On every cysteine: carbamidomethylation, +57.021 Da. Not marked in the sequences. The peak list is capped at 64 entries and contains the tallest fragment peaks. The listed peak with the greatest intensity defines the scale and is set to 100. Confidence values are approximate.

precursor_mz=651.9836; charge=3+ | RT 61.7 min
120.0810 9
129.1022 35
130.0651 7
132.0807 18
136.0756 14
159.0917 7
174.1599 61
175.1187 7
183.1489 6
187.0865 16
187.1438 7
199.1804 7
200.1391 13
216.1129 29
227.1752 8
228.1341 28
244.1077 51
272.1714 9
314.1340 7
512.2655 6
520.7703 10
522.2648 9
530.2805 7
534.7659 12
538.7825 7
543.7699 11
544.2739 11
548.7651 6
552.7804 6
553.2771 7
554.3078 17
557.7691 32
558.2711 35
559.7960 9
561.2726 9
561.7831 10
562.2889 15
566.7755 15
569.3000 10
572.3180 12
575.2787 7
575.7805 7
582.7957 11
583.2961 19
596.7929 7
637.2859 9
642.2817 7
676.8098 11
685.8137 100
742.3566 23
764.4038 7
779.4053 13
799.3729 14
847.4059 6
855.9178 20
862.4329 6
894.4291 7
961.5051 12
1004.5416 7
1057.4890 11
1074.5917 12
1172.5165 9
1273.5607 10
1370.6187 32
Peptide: GWLNLPTDYDKEEFAR
ID confidence: 0.99
Modifications: none
Theoretical neutral mass: 1952.9268 Da
Error: +1.1 ppm
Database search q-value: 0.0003
Residues the ladder does not order: G1-W2, K11-E12, E13-A15
Ions assigned:
- y(11)^2, 685.8137
- b(2), 244.1077
- y(11), 1370.6187
- a(2), 216.1129
- internal LN, 228.1341
- y(12)^2, 742.3566
- y(14)^2, 855.9178
- y(13)^2, 799.3729
- immonium Y, 136.0756
- internal LN-CO, 200.1391
- y(6), 779.4053
- y(8), 1057.4890
- y(11)-H2O^2, 676.8098
- y(10), 1273.5607
- y(9), 1172.5165
- y(10)^2, 637.2859
- y(4), 522.2648
- immonium F, 120.0810
- internal PTD, 314.1340
- immonium W, 159.0917
- b(7)-H2O, 764.4038
- y(7), 894.4291
- y(1), 175.1187
- y(14)-NH3^2, 847.4059

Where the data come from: Proteins were proteolysed with trypsin. Run on Q Exactive HF.